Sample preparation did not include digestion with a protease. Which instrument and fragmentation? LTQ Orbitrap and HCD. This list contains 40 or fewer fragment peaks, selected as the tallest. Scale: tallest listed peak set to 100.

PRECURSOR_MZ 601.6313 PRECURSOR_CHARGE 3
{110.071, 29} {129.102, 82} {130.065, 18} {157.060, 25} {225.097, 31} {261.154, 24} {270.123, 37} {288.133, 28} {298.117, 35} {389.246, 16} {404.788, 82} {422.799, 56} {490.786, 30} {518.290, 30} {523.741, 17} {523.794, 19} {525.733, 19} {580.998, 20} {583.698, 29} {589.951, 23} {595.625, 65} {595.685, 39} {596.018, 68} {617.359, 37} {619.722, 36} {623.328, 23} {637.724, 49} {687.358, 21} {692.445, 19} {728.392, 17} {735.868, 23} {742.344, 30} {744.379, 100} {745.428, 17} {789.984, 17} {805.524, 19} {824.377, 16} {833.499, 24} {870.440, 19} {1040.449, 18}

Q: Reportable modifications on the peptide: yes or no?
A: No, none.

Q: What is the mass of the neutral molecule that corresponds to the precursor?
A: 1801.872 Da [(m/z − 1.00728) × 3].

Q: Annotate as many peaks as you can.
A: 129.102 (y1-H2O), 261.154 (y2), 288.133 (a2), 298.117 (b2-H2O), 389.246 (y3), 518.290 (y4), 595.625 (p-H2O^3+), 617.359 (y5), 623.328 (y10^2+), 687.358 (y11^2+), 728.392 (y6-NH3), 735.868 (y12-NH3^2+), 744.379 (y12^2+), 824.377 (b6-H2O), 1040.449 (b8-H2O)

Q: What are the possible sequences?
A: {"EWNQRQSEQVEKNK": 0.99}
Further peaks fit a co-eluting peptide: HSKIIIIKKGHAKDSQ (3+), giving 225.097 (b2), 692.445 (b6), 742.344 (y7), 805.524 (b7), 870.440 (y8)